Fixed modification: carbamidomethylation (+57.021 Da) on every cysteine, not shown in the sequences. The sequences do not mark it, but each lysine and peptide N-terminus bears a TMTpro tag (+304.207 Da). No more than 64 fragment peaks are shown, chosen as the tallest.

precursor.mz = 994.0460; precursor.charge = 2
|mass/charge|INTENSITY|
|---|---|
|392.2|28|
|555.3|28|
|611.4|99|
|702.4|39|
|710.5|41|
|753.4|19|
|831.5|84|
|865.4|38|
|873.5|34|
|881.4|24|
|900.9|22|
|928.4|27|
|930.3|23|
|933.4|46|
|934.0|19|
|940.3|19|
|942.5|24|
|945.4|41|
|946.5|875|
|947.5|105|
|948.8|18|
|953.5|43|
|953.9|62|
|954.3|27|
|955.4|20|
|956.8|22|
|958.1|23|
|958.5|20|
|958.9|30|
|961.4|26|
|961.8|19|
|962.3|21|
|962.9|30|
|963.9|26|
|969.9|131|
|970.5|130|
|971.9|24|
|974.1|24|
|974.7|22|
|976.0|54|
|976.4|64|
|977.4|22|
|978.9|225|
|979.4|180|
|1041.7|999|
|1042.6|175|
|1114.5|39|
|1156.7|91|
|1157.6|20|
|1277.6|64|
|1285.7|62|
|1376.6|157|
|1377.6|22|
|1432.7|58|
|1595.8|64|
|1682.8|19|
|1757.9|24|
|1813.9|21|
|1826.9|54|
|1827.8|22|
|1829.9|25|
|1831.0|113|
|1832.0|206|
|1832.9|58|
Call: SYFEDPAYVPLLLR 99%
Mods: only the fixed ones
Error: -0.6 ppm
Source protein: Monomeric sarcosine oxidase (soxA, A0A291Q364)
Residues: 55-68
Measured neutral mass: 1986.077 Da
Peak labels:
392.2  b1
555.3  b2
611.4  y5
702.4  b3
710.5  y6
831.5  b4
873.5  y7
928.4  b5-H2O
946.5  b5
947.5  b5+i
1041.7  y9
1042.6  y9+i
1114.5  b7
1156.7  y10
1157.6  y10+i
1277.6  b8
1285.7  y11
1376.6  b9
1377.6  b9+i
1432.7  y12
1595.8  y13

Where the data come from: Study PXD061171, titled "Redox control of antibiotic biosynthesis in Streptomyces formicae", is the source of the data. The sample under study is from Streptomyces formicae. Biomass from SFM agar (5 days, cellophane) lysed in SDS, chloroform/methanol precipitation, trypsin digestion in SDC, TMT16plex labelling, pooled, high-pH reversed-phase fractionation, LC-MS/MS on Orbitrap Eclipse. The sample: material: whole-cell biomass; medium: SFM agar; time: 5 days growth. Enzyme used for proteolysis: trypsin. Note that the data were acquired on Orbitrap Eclipse with CID fragmentation. Fragment m/z values are accurate only to about 0.5.